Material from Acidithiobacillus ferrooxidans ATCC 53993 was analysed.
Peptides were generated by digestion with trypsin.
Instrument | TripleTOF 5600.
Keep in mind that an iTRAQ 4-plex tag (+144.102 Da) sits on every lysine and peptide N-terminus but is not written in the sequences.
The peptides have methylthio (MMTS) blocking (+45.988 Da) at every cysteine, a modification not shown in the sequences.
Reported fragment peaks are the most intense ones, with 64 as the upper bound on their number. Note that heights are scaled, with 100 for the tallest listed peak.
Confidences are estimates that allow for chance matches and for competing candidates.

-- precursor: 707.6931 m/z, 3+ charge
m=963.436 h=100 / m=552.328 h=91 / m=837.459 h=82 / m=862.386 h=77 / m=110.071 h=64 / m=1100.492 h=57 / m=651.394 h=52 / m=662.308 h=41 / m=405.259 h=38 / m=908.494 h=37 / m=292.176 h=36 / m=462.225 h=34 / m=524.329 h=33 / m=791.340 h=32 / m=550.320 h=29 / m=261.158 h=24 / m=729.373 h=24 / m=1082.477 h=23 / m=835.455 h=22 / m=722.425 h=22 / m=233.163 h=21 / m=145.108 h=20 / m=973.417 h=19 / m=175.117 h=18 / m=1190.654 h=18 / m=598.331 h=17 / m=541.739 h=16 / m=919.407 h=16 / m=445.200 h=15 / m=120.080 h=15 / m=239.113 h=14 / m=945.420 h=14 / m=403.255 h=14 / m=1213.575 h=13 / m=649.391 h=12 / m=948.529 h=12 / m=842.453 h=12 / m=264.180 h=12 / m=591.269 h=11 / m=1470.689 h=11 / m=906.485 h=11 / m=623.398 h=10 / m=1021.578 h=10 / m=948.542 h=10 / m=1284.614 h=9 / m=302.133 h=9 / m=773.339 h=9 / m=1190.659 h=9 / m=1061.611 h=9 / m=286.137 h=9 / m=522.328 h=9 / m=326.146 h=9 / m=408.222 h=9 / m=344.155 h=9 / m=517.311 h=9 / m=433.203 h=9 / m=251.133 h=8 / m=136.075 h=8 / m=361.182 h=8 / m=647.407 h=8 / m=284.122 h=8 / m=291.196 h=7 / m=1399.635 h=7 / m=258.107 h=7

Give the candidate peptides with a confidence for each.
* FLFVADAIHTAEAETGER: 99%

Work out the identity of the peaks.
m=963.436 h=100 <y9+> / m=552.328 h=91 <b3+> / m=837.459 h=82 <b6+> / m=862.386 h=77 <y8+> / m=110.071 h=64 <imm. H> / m=1100.492 h=57 <y10+> / m=651.394 h=52 <b4+> / m=662.308 h=41 <y6+> / m=405.259 h=38 <b2+> / m=908.494 h=37 <b7+> / m=292.176 h=36 <b1+> / m=462.225 h=34 <y4+> / m=524.329 h=33 <a3+> / m=791.340 h=32 <y7+> / m=550.320 h=29 <?> / m=261.158 h=24 <int(LF)> / m=729.373 h=24 <?> / m=1082.477 h=23 <y10-H2O+> / m=835.455 h=22 <?> / m=722.425 h=22 <b5+> / m=233.163 h=21 <int(LF-CO)> / m=145.108 h=20 <tag ion> / m=973.417 h=19 <?> / m=175.117 h=18 <y1+> / m=1190.654 h=18 <?> / m=598.331 h=17 <?> / m=541.739 h=16 <y10-H2O++> / m=919.407 h=16 <?> / m=445.200 h=15 <y4-NH3+> / m=120.080 h=15 <imm. F> / m=239.113 h=14 <int(HT)> / m=945.420 h=14 <y9-H2O+> / m=403.255 h=14 <?> / m=1213.575 h=13 <y11+> / m=649.391 h=12 <?> / m=948.529 h=12 <?> / m=842.453 h=12 <?> / m=264.180 h=12 <a1+> / m=591.269 h=11 <y5+> / m=1470.689 h=11 <y14+> / m=906.485 h=11 <?> / m=623.398 h=10 <a4+> / m=1021.578 h=10 <b8+> / m=948.542 h=10 <?> / m=1284.614 h=9 <y12+> / m=302.133 h=9 <int(TAE)> / m=773.339 h=9 <y7-H2O+> / m=1190.659 h=9 <?> / m=1061.611 h=9 <?> / m=286.137 h=9 <int(VAD)> / m=522.328 h=9 <?> / m=326.146 h=9 <?> / m=408.222 h=9 <?> / m=344.155 h=9 <y3-NH3+> / m=517.311 h=9 <?> / m=433.203 h=9 <int(FVAD)> / m=251.133 h=8 <?> / m=136.075 h=8 <?> / m=361.182 h=8 <y3+> / m=647.407 h=8 <?> / m=284.122 h=8 <int(TAE-H2O)> / m=291.196 h=7 <?> / m=1399.635 h=7 <y13+> / m=258.107 h=7 <int(ADA)>

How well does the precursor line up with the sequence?
From the calculated m/z, 707.6959, an error of -4.0 ppm follows.

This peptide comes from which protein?
Ribulose bisphosphate carboxylase large chain 1 (cbbL1, P0C916), residues 211 to 228; the same sequence is also encoded elsewhere (other genes: 1).

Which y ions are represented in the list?
y1, y3, y4, y5, y6, y7, y8, y9, y10, y11, y12, y13 and y14.